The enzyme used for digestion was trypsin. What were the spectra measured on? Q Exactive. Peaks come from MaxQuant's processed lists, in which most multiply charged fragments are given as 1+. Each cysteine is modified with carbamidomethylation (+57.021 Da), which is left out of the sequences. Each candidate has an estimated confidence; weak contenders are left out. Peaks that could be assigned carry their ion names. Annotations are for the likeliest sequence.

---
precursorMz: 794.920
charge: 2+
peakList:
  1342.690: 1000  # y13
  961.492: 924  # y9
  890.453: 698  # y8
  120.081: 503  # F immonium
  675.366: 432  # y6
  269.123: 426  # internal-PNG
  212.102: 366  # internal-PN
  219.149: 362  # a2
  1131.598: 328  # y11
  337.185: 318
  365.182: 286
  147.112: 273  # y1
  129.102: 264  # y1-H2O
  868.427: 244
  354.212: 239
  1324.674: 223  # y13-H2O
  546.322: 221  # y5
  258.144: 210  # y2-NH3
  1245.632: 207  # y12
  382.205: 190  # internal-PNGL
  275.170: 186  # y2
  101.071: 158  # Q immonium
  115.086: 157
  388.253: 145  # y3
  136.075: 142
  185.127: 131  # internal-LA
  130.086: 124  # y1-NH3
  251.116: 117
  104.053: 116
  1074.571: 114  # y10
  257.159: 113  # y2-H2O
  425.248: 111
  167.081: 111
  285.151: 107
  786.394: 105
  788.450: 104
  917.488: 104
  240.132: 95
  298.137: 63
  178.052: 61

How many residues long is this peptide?
The peptide has 15 residues.

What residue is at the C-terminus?
K = lysine.

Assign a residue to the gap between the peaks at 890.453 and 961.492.
The interval measures 71.039 and matches alanine (A), residue mass 71.037.

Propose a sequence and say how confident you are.
* VFPNGLASQEGTIQK, probability 99%

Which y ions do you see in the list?
y1, y2, y3, y5, y6, y8, y9, y10, y11, y12 and y13.

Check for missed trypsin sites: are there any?
There are none.

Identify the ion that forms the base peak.
The identity of the m/z 1342.690 peak is y13: the last 13 residues (PNGLASQEGTIQK), charge 1+.